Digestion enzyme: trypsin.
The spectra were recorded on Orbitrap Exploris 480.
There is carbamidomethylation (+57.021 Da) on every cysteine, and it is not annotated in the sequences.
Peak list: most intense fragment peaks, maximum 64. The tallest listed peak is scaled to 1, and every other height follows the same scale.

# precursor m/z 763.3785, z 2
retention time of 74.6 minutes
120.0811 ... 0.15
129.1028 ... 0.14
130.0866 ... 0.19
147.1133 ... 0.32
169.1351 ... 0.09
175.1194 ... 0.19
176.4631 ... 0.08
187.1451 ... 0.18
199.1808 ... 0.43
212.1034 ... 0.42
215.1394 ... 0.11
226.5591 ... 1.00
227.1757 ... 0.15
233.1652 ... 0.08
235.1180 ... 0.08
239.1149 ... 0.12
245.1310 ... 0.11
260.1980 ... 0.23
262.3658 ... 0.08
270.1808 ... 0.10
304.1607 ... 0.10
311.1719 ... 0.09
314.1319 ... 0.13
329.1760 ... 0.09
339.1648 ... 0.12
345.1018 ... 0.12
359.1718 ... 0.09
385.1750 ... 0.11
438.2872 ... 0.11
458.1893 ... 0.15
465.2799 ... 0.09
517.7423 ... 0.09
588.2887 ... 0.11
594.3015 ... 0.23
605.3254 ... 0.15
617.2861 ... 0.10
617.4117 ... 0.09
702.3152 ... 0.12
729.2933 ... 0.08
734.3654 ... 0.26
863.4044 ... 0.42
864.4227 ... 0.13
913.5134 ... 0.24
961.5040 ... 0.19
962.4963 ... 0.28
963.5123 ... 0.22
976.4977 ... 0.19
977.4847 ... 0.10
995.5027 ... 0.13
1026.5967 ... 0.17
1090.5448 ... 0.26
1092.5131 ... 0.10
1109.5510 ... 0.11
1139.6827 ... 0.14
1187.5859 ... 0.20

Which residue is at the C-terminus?
Arginine (R).

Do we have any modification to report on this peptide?
Yes, record cyclisation to pyroglutamate on the N-terminus.

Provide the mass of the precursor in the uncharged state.
Evaluating 2 × (m/z − 1.00728) gives 1524.742 Da.

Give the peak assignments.
m/z 175.1194: y1
m/z 304.1607: y2
m/z 311.1719: a3
m/z 339.1648: b3
m/z 359.1718: y6-NH3^2+
m/z 588.2887: y5-NH3
m/z 594.3015: y10^2+
m/z 605.3254: y5
m/z 734.3654: y6
m/z 863.4044: y7
m/z 976.4977: y8
m/z 1090.5448: y9
m/z 1187.5859: y10

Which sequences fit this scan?
[Gln->pyro-Glu]-QNLPNLEESTIER (confidence 99%)

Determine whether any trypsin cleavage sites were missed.
No missed sites.

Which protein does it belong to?
Transketolase (DAEQUDRAFT_731391, A0A165MB99, Daedalea quercina), residues 531 to 543; it is shared, with other genes numbering 1.

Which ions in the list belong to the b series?
b3.